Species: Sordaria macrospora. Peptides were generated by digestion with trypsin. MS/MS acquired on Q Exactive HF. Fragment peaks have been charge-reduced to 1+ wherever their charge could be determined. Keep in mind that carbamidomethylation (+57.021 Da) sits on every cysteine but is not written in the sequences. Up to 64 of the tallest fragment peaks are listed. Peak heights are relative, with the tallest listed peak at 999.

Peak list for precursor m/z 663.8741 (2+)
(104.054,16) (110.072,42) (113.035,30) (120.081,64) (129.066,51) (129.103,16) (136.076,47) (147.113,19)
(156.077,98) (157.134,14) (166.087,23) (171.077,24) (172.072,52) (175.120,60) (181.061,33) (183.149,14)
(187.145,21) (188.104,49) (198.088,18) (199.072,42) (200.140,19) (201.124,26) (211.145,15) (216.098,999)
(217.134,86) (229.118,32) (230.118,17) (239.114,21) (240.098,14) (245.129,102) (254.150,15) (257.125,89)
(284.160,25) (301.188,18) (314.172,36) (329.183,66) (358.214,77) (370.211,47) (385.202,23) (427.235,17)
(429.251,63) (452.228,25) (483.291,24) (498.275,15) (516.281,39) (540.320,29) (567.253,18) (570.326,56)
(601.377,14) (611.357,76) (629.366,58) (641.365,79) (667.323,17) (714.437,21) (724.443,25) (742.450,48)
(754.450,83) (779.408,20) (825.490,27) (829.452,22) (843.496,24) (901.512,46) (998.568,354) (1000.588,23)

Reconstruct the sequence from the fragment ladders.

The neutral mass is 1325.734 Da for the 2+ precursor at m/z 663.8741.

y series, read from the C-terminus, starting from water plus a proton (19.018):
y1 156.077: +137.059 = H
y2 257.125: +101.048 = T
y3 370.211: +113.086 = L/I
y4 483.291: +113.080 = L/I
y5 570.326: +87.035 = S
y6 641.365: +71.039 = A
y7 754.450: +113.085 = L/I
y8 901.512: +147.062 = F
y9 998.568: +97.056 = P
Remaining mass between the last y ion and MH+: 328.17 = an open gap

b series (read from the N-terminus; start 1.007, a proton):
b2 216.098: +215.091 = a gap (could be N + T, or Q + S, in either order)
b3 329.183: +113.085 = L/I

These steps get as far as (215.091 Da)LPFLASLLTH, leaving the gaps open. Read L as L or I.

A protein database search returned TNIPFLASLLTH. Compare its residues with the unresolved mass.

215.091: TN, 215.091 by calculation
Whole peptide: calculated 1325.734 Da, measured 1325.734.

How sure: 99%
Peak labels: y1 (156.08), y2 (257.13), y3 (370.21), y4 (483.29), y5 (570.33), y6 (641.37), y7 (754.45), y8 (901.51), y9 (998.57), b2 (216.10), b3 (329.18), y2-H2O (239.11), b2-H2O (198.09), b2-NH3 (199.07), a2 (188.10), a3 (301.19), int IP-CO (183.15), int SL (201.12), int IP (211.15), int PF-CO (217.13), int PF (245.13), int IPF (358.21), int PFLA (429.25), int PFLAS (516.28), int PFLASL (629.37), imm H (110.07), imm F (120.08)